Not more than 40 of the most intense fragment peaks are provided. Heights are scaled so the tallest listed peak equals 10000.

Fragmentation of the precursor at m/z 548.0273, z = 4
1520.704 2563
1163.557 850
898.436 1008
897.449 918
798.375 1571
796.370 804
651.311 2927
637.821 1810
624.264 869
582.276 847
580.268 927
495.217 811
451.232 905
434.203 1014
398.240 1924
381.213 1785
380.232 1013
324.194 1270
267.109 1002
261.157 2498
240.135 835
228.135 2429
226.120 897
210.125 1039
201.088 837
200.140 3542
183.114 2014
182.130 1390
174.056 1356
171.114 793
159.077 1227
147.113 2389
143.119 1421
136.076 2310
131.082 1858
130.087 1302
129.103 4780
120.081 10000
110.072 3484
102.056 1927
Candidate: QVLGLSADELHEVFAEW[+3.9949]NK [90%]
Mods: oxidation to kynurenine on W17
Formula: C98H149N25O32
Calculated monoisotopic mass: 2188.0800 Da
Species: Bacillus subtilis
Measured neutral mass: 2188.080 Da
Order taken from the database: Q1-V2, L3-G4, L5-S6, D8-L10, H11-E12
Annotation:
y1: 147.113
y2: 261.157
y2++: 131.082
y3: 451.232
y3++: 226.120
y4: 580.268
y5: 651.311
y6: 798.375
y7: 897.449
y9: 1163.557
y9++: 582.276
y12: 1520.704
y13++: 796.370
b2: 228.135
b4: 398.240
y1-H2O: 129.103
y1-NH3: 130.087
y3-NH3: 434.203
b2-H2O: 210.125
b3-NH3: 324.194
b4-H2O: 380.232
b4-NH3: 381.213
b12-H2O++: 637.821
a2: 200.140
LG-CO internal: 143.119
SA internal: 159.077
LG internal: 171.114
AE internal: 201.088
HE internal: 267.109
DELH internal: 495.217
immonium E: 102.056
immonium H: 110.072
immonium F: 120.081

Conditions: Source organism: Bacillus subtilis subsp. subtilis str. 168. The sample: strain: 168. The protease here was trypsin. The mass spectrometer used for acquisition was Q Exactive.